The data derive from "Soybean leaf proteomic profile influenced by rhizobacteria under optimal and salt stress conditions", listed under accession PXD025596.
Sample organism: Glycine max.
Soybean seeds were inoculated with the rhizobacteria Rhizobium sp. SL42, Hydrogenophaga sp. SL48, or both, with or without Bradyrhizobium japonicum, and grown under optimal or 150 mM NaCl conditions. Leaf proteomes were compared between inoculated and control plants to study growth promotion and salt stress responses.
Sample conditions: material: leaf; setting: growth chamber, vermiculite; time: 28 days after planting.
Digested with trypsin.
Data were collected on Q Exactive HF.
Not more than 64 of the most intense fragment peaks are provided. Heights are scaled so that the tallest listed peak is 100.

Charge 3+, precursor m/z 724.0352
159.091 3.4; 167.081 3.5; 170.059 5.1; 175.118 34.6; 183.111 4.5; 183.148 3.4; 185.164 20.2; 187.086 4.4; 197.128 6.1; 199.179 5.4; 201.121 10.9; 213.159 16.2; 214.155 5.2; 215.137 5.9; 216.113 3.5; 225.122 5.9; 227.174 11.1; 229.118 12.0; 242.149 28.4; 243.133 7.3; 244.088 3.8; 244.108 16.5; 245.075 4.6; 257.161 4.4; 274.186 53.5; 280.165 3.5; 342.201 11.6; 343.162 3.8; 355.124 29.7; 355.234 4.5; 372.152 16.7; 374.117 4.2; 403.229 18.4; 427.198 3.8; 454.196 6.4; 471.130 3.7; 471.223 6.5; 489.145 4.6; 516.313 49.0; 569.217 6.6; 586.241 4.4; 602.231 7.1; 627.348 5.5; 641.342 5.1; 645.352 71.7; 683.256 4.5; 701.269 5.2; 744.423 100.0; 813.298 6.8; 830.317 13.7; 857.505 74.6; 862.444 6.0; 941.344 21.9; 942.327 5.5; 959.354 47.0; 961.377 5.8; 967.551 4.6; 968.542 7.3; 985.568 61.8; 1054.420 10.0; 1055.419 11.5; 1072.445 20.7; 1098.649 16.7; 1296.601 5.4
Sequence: QDQVDDEELLQLVELEVR
Match probability: 0.50
Competing matches: QDQVDDEELLQLVEIEVR (0.50)
The sequence fits with Ile and with Leu.
Matched peaks for the leading candidate: 175.12 [y1] | 185.16 [internal LV-CO] | 199.18 [internal LL-CO] | 201.12 [internal VE-CO] | 213.16 [internal LV] | 214.16 [internal LQ-CO] | 215.14 [internal EL-CO] | 225.12 [internal EL-H2O] | 227.17 [internal LL] | 229.12 [internal VE] | 242.15 [internal LQ] | 243.13 [internal EL] | 245.08 [internal DE] | 257.16 [y2-NH3] | 274.19 [y2] | 342.20 [internal LVE] | 343.16 [internal DQV] | 355.12 [b3-NH3] | 355.23 [internal LLQ] | 372.15 [b3] | 374.12 [internal DEE] | 403.23 [y3] | 454.20 [b4-NH3] | 471.22 [b4] | 489.15 [internal DDEE] | 516.31 [y4] | 569.22 [b5-NH3] | 586.24 [b5] | 627.35 [y5-H2O] | 645.35 [y5] | 683.26 [b6-H2O] | 701.27 [b6] | 744.42 [y6] | 813.30 [b7-NH3] | 830.32 [b7] | 857.51 [y7] | 941.34 [b8-H2O] | 942.33 [b8-NH3] | 959.35 [b8] | 967.55 [y8-H2O] | 968.54 [y8-NH3] | 985.57 [y8] | 1054.42 [b9-H2O] | 1055.42 [b9-NH3] | 1072.45 [b9] | 1098.65 [y9]